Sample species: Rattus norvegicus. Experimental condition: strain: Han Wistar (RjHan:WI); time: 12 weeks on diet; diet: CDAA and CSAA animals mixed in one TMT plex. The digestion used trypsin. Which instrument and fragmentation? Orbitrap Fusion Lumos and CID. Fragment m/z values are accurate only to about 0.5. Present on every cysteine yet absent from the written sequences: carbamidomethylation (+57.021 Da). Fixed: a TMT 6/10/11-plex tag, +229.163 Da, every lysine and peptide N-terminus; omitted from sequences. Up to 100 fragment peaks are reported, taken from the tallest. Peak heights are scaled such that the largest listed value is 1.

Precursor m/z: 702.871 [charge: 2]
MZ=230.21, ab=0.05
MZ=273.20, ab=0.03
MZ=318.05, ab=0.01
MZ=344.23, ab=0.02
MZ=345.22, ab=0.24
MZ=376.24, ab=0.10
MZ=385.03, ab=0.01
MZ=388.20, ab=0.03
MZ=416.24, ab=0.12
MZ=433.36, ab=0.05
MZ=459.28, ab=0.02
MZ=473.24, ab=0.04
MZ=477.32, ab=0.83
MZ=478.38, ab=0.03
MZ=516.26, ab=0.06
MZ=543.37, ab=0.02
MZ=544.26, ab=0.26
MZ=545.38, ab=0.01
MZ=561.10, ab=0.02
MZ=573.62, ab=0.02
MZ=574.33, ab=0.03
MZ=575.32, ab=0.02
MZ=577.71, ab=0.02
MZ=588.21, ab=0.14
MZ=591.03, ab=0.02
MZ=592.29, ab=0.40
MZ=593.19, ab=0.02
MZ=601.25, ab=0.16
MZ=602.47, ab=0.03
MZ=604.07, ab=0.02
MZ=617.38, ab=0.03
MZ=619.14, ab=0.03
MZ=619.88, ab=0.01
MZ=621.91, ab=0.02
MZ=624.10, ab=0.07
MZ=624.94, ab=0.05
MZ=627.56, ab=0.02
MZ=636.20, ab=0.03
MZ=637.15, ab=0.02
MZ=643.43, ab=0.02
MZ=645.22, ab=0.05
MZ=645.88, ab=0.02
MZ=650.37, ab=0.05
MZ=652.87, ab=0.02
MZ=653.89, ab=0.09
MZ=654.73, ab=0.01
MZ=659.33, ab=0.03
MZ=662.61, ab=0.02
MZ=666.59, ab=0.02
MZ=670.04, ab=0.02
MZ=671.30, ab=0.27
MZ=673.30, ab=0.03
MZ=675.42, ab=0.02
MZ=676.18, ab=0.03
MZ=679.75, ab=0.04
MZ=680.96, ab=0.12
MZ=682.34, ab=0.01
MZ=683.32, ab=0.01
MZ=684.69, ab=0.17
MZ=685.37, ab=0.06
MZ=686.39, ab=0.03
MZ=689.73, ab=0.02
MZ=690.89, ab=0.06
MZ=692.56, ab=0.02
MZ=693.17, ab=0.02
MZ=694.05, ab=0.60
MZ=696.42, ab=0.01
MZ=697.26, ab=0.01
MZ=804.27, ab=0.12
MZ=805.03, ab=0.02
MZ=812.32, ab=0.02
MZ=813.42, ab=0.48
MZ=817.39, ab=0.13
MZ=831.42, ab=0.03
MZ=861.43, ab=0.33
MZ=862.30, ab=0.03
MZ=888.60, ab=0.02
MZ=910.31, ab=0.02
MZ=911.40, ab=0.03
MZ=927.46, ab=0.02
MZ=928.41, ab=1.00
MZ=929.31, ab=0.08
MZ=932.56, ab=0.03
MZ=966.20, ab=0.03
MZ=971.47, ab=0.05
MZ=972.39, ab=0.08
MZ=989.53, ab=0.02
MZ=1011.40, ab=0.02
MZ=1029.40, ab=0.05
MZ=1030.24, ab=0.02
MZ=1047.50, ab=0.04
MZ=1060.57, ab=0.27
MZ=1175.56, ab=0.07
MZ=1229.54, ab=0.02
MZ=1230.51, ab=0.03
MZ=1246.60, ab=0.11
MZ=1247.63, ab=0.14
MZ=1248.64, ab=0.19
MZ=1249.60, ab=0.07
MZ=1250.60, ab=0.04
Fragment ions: 928.41 -> b7, 477.32 -> y2, 694.05 -> precursor-H2O 2+, 813.42 -> b6, 592.29 -> y3, 861.43 -> y6, 1060.57 -> y8, 544.26 -> b3, 345.22 -> b1, 601.25 -> b4, 804.27 -> y5, 416.24 -> b2, 376.24 -> y1, 972.39 -> y7-NH3, 929.31 -> b7 13C, 516.26 -> a3, 971.47 -> y7-H2O, 1029.40 -> b8, 574.33 -> y3-H2O, 911.40 -> b7-NH3, 478.38 -> y2 13C, 388.20 -> a2, 862.30 -> y6 13C, 1030.24 -> b8 13C, 459.28 -> y2-H2O, 593.19 -> y3 13C, 545.38 -> b3 13C
Likeliest peptide: DAQGPDDTK (very high, 99%)
PTMs: only the fixed ones | Theoretical neutral mass: 1403.7298 Da | Bond coverage: 7 of 8